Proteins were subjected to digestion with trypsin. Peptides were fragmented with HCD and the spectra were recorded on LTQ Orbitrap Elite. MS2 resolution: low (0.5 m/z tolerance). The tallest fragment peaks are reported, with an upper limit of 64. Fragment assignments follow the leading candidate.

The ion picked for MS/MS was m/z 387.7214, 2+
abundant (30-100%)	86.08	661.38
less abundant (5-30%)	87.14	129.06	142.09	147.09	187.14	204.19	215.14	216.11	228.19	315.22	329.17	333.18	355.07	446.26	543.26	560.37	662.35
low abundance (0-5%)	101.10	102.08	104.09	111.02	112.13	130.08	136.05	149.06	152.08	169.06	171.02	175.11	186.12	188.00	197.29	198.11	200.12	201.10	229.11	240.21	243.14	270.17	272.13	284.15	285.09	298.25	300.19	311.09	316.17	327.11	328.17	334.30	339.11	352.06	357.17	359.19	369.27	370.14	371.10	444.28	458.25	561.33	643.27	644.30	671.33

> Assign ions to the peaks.
| m/z | ion |
|---|---|
| 147.09 | y1 |
| 204.19 | y2 |
| 333.18 | y3 |
| 446.26 | y4 |
| 560.37 | y5 |
| 661.38 | y6 |
| 215.14 | b2 |
| 329.17 | b3 |
| 129.06 | y1-H2O |
| 186.12 | y2-H2O |
| 315.22 | y3-H2O |
| 311.09 | b3-H2O |
| 187.14 | a2 or y2-NH3 |
| 561.33 | y5 M+1 |
| 662.35 | y6 M+1 |

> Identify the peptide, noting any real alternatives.
ITNLEGK, probability 0.99